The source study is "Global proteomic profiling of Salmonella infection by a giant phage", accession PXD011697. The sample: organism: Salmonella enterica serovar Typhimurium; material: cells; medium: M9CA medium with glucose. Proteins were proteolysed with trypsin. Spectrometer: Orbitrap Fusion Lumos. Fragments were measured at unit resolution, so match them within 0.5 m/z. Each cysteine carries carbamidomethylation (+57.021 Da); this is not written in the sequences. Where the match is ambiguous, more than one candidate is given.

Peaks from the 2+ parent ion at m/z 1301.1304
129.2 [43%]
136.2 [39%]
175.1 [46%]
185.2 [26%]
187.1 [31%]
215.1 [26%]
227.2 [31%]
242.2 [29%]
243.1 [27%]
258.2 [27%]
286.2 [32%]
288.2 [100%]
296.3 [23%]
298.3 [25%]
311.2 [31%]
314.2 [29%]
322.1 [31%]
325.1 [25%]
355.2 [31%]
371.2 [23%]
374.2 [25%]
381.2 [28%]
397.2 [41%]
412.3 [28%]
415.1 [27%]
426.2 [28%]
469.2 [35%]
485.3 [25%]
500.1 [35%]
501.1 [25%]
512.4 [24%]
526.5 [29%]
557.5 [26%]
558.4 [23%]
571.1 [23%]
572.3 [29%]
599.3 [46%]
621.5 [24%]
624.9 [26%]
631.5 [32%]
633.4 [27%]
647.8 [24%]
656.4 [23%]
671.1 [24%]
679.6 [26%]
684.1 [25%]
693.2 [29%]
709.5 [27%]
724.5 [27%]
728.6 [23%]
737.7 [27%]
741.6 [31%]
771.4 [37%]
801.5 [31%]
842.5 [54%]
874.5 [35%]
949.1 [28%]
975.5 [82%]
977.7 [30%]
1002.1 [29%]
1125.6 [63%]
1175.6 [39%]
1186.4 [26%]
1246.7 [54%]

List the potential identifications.
EGVEIQNENQTLASITFQNYFR
Assignment confidence: 99%
Also possible: none

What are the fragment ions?
975.5: y7, 1246.7: y10, 175.1: y1, 599.3: y4, 397.2: b4-H2O, 1175.6: y9, 136.2: Imm-Y, 874.5: y6, 286.2: b3, 322.1: y2, 187.1: b2, 258.2: a3, 415.1: b4, 485.3: y3, 656.4: b6